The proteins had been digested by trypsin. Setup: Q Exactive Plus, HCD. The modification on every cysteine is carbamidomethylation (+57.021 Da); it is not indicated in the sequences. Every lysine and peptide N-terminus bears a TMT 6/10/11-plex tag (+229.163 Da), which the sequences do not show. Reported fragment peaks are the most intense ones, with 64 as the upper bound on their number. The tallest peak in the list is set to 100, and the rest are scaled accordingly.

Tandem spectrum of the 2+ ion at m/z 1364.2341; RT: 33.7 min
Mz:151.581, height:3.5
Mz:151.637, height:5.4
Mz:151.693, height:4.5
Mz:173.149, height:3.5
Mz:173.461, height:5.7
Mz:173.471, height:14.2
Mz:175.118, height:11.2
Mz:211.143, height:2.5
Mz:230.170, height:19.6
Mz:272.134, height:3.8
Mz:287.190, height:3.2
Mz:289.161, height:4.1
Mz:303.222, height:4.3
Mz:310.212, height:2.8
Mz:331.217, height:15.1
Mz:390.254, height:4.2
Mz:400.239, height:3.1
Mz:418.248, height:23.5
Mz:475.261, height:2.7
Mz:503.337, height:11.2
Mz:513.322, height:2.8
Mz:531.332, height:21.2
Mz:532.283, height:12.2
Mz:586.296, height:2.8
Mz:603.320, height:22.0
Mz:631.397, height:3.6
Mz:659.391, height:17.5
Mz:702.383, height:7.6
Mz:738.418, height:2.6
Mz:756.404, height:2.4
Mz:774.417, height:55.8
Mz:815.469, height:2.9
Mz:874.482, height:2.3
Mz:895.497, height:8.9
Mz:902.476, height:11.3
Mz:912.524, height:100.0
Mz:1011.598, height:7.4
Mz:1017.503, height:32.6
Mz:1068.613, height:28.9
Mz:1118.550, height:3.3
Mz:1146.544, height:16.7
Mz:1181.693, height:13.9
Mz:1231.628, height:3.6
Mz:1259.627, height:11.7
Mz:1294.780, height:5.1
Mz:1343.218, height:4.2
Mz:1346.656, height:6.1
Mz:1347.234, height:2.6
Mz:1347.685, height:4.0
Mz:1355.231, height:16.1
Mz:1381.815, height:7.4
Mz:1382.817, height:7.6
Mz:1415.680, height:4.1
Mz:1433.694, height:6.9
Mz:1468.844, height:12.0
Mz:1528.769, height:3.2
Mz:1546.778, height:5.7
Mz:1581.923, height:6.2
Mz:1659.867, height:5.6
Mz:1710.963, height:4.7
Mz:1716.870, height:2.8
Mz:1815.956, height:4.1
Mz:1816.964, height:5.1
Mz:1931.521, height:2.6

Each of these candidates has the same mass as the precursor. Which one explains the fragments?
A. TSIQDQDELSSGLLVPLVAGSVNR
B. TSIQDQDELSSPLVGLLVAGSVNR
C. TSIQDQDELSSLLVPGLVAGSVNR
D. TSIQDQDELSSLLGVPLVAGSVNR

Chosen: D (TSIQDQDELSSLLGVPLVAGSVNR).

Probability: 99%
Annotated peaks: 175.118 [y1], 211.143 [int. PL], 230.170 [intact tag], 272.134 [y2-NH3], 289.161 [y2], 303.222 [a1], 310.212 [int. VPL], 331.217 [b1], 390.254 [a2], 400.239 [b2-H2O], 418.248 [b2], 475.261 [y4], 503.337 [a3], 513.322 [b3-H2O], 531.332 [b3], 532.283 [y5], 586.296 [y6-NH3], 603.320 [y6], 631.397 [a4], 659.391 [b4], 702.383 [y7], 756.404 [b5-H2O], 774.417 [b5], 815.469 [y8], 874.482 [a6], 895.497 [y9-NH3], 902.476 [b6], 912.524 [y9], 1011.598 [y10], 1017.503 [b7], 1068.613 [y11], 1118.550 [a8], 1146.544 [b8], 1181.693 [y12], 1231.628 [a9], 1259.627 [b9], 1294.780 [y13], 1346.656 [b10], 1355.231 [precursor-H2O++], 1381.815 [y14], 1382.817 [y14 13C], 1415.680 [b11-H2O], 1433.694 [b11], 1468.844 [y15], 1528.769 [b12-H2O], 1546.778 [b12], 1581.923 [y16], 1659.867 [b13], 1710.963 [y17], 1716.870 [b14], 1815.956 [b15], 1816.964 [b15 13C]